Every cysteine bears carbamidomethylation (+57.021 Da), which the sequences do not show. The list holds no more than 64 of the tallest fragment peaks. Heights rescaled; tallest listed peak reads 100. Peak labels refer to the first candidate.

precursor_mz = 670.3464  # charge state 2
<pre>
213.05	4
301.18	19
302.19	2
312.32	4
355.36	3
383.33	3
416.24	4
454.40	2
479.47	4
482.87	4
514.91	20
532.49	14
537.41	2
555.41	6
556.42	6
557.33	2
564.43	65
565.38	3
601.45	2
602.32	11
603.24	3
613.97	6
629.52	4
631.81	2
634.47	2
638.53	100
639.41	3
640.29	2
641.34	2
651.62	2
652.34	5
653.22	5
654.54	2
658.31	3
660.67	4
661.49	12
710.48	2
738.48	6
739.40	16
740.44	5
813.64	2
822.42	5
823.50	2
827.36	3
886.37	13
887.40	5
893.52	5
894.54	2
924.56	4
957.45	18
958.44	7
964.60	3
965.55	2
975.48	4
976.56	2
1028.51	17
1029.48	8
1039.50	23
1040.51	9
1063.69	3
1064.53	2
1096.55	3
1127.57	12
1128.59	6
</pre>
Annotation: 213.05 = b2, 301.18 = y3, 312.32 = b3, 355.36 = a4, 383.33 = b4, 416.24 = y4, 454.40 = b5, 514.91 = y9^2, 564.43 = y10^2, 601.45 = b6, 602.32 = y5, 603.24 = y5 iso1, 613.97 = y11^2, 661.49 = precursor-H2O^2, 738.48 = b7, 739.40 = y6, 740.44 = y6 iso1, 886.37 = y7, 887.40 = y7 iso1, 924.56 = b8, 957.45 = y8, 958.44 = y8 iso1, 1028.51 = y9, 1029.48 = y9 iso1, 1039.50 = b9, 1040.51 = b9 iso1, 1096.55 = b10, 1127.57 = y10, 1128.59 = y10 iso1
Interpretation: LVVAAM(ox)HWDGPK
Confidence in the match: 99%
Calculated monoisotopic mass: 1338.6754 Da; Bond coverage: 10 of 11; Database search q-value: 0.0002; From protein: Galactofuranosyltransferase GlfT2 (glfT2, O53585); Residues: 418-429; Observed mass: 1338.678 Da

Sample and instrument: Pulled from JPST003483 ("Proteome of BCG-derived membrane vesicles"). The specimen is from Mycobacterium tuberculosis variant bovis BCG. Conditions of this sample: strain: BCG; material: membrane vesicles; extract: SDS-PAGE in-gel tryptic digest. Digestion protease: trypsin. Which instrument? LTQ Orbitrap Velos Pro. MS2 resolution: low (0.5 m/z tolerance).